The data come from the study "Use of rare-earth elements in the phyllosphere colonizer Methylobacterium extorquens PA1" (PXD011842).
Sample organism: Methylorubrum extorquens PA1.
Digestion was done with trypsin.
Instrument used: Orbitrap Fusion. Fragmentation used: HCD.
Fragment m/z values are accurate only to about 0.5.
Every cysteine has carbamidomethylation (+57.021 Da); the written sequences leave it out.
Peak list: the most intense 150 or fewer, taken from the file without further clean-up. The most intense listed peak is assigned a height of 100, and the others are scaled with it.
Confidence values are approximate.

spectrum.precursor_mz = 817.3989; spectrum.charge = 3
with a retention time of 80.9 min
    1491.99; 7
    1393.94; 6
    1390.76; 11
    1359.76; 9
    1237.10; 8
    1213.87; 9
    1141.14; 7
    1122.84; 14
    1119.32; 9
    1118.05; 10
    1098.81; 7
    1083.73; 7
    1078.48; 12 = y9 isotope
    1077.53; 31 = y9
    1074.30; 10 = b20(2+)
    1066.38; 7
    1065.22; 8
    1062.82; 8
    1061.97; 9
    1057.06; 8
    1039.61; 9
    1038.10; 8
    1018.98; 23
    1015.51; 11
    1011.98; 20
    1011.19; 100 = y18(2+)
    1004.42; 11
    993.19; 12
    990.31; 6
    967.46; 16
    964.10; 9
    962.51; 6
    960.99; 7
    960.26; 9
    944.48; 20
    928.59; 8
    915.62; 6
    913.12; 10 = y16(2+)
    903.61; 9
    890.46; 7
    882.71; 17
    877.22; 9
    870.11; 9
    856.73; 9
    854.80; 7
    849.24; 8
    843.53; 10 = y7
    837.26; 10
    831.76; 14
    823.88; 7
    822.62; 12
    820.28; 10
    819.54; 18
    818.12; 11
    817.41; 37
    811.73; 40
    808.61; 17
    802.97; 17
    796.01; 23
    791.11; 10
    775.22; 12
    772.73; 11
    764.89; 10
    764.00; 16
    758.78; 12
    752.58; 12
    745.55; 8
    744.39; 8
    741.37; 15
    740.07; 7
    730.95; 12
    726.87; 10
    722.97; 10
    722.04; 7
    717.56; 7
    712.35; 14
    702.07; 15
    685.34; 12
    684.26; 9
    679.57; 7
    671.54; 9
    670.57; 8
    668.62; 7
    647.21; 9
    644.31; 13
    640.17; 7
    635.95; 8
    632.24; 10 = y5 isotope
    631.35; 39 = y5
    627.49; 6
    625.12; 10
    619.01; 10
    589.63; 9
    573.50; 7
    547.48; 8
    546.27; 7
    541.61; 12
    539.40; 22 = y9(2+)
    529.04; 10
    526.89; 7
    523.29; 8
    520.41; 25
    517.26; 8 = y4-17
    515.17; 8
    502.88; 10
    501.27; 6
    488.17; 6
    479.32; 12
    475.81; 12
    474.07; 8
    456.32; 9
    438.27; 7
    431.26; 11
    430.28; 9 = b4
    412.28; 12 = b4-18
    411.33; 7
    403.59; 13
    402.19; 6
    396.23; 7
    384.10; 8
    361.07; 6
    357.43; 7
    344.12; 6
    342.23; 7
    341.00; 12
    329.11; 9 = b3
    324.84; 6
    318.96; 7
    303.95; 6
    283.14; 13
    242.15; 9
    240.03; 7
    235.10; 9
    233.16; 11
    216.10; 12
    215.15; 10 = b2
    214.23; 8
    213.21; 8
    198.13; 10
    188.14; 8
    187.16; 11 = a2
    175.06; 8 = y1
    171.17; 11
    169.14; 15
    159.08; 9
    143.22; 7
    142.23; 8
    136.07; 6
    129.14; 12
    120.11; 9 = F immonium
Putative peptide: LTNTPVSDFLDGIPHPDPETER [90%]
Modified residues: none
Precursor error: -0.5 ppm
Share of listed intensity explained: 19%